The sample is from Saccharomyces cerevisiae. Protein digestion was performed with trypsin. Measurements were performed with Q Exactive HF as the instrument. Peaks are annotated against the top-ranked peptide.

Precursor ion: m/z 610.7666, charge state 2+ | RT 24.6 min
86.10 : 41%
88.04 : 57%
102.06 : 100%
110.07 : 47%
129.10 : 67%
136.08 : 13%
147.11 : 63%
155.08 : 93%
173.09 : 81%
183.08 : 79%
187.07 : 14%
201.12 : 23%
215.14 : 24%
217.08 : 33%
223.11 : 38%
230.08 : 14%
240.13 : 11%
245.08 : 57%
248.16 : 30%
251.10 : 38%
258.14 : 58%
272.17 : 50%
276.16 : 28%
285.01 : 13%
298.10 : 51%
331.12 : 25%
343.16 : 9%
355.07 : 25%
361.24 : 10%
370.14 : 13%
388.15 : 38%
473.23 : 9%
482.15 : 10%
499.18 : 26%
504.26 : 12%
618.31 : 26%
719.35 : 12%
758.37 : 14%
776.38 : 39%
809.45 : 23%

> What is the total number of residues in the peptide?
Number of residues: 11.

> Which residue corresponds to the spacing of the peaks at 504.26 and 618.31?
Spacing 114.05 -> asparagine (N), residue mass 114.04.

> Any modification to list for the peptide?
No modification to report.

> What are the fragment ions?
86.10	imm(L/I)
88.04	imm(D)
102.06	a1
129.10	y1-H2O
147.11	y1
173.09	a2
183.08	b2-H2O
187.07	int(AD)
217.08	int(DE-CO)
230.08	int(ND)
245.08	int(DE)
258.14	y2-H2O
276.16	y2
298.10	b3-H2O
331.12	int(TND)
343.16	int(NDI)
388.15	int(GTND)
504.26	y4
618.31	y5
719.35	y6
758.37	y7-H2O
776.38	y7

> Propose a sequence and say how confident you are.
EADEGTNDIEK, confident

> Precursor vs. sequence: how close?
We calculate m/z 610.7675, so the error is -1.5 ppm.

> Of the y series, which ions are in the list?
y1, y2, y4, y5, y6 and y7.

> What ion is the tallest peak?
The ion a1 gives the peak at m/z 102.06; it corresponds to the first residue (E), charge 1+, minus CO.